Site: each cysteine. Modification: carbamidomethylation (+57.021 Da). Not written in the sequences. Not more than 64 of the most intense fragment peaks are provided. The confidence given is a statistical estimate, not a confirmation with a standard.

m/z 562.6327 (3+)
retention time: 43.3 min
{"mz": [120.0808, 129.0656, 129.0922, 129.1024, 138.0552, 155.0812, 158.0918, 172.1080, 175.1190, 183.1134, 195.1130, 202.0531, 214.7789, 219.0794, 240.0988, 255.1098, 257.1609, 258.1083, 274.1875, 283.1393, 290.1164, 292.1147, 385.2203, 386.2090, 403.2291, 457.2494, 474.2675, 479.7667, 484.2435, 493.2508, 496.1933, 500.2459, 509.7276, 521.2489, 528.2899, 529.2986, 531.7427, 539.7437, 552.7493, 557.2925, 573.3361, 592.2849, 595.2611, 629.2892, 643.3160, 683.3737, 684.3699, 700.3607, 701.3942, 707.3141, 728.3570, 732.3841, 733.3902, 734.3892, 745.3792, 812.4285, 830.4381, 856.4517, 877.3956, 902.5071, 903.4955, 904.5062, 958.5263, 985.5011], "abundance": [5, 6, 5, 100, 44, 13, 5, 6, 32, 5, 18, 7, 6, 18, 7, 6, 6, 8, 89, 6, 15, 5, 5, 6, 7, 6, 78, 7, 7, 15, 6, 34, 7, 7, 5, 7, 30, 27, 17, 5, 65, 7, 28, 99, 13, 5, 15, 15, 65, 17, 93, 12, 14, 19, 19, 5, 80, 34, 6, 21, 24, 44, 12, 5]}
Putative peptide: DRLDEVKEQVAEVR
Match confidence: firm, 99%
Molecular formula: C70H120N22O26
Calculated mass: 1684.8744 Da
Error: +1.1 ppm
Share of listed intensity explained: 57%
Bond coverage: 11 of 13
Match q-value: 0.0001
Protein match: Apolipoprotein E (APOE, P02649)
Position in protein: 245-258
Neutral mass: 1684.876 Da
Order taken from the database: D1-L3
Assigned peaks:
629.29	b5
728.36	b6
274.19	y2
830.44	y7
474.27	y4
573.34	y5
701.39	y6
856.45	b7
500.25	b4
175.12	y1
700.36	a6
493.25	b8^2
684.37	y6-NH3
958.53	y8
258.11	internal EQ
484.24	b8-H2O^2
403.23	y3
479.77	y8^2
529.30	y9^2
240.10	internal EQ-H2O
257.16	y2-NH3
255.11	b2-NH3
158.09	y1-NH3
385.22	b3
812.43	y7-H2O
985.50	b8
Probably mixed in: DWHGVPGQVDAAM(ox)AGR (3+, m/z 561.59): b4 496.19, y5 521.25, y6 592.28, b5 595.26, y7 707.31, b8 877.40

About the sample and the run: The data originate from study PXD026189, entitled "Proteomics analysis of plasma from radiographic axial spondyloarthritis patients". The sample analysed here came from Homo sapiens. Enzymatic digestion was performed using trypsin. Data acquired on Q Exactive HF.